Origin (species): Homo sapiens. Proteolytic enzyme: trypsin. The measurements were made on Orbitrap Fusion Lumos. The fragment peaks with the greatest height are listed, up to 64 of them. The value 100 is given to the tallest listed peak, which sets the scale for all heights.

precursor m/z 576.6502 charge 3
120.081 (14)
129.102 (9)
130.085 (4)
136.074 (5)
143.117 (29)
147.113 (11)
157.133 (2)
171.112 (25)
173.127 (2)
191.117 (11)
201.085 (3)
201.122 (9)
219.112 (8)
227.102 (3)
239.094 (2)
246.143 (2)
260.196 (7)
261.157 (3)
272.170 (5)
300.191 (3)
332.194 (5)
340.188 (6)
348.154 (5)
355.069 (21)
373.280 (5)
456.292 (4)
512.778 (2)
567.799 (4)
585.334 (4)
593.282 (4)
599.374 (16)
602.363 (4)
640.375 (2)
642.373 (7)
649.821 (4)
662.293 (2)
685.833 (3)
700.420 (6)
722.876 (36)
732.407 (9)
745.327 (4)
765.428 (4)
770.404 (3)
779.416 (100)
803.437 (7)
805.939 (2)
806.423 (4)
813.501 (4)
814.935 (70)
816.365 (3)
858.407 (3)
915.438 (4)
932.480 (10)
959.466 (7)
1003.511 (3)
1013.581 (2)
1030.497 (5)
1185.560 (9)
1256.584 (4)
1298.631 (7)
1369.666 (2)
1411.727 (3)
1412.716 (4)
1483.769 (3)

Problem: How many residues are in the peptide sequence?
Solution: The peptide has 15 residues.

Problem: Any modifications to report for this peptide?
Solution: Modified: yes (carbamidomethylation on C4 and deamidation on N5).

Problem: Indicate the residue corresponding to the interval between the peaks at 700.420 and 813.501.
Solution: For a gap of 113.081, the match is leucine or isoleucine (L/I), with residue mass 113.084.

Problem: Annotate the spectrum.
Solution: 129.102 (y1-H2O); 130.085 (y1-NH3); 143.117 (a2); 147.113 (y1); 171.112 (b2); 201.085 (int AE); 227.102 (int PE); 260.196 (y2); 300.191 (y5++); 340.188 (int PEL); 373.280 (y3); 599.374 (y5); 700.420 (y6); 722.876 (y12++); 770.404 (y13-H2O++); 779.416 (y13++); 805.939 (y14-H2O++); 806.423 (y14-NH3++); 813.501 (y7); 814.935 (y14++); 915.438 (b8); 1013.581 (y9)

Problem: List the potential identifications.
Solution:
#1 VALC[Carbamidomethyl]N[Deamidated]RAELTPELLK (98%)

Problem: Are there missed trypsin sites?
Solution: 1 left uncut: after R6.

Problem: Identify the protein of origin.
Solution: Ropporin-1A (ROPN1, Q9HAT0), residues 59 to 73.